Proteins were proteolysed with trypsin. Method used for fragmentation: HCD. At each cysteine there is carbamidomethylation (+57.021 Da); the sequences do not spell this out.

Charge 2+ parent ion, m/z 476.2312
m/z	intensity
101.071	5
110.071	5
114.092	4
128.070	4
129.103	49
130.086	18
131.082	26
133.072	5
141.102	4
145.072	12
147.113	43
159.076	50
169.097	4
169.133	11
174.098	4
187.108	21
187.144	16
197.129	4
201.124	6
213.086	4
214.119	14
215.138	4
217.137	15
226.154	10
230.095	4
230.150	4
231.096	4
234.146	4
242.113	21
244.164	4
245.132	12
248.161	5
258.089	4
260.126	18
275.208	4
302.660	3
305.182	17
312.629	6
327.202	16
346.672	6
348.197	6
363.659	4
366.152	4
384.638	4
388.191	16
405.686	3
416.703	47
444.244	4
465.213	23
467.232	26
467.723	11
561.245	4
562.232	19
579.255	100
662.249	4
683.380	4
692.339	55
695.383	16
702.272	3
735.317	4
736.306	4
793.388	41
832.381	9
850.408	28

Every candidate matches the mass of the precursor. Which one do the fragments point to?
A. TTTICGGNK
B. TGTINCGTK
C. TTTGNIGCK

B
How many b and y ions match? 2 for A, 11 for B and 2 for C.

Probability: 99%
Fragment matches: 579.255 is y5, 692.339 is y6, 159.076 is b2, 129.103 is y1-H2O, 416.703 is y8-H2O++, 147.113 is y1, 793.388 is y7, 850.408 is y8, 131.082 is a2, 465.213 is y4, 242.113 is b3-H2O, 562.232 is y5-NH3, 130.086 is y1-NH3, 260.126 is b3, 305.182 is y3, 187.144 is internal-TI-CO, 388.191 is y7-H2O++, 467.723 is precursor-NH3++, 346.672 is y6++, 248.161 is y2, 215.138 is internal-TI, 561.245 is y5-H2O, 197.129 is internal-TI-H2O, 230.150 is y2-H2O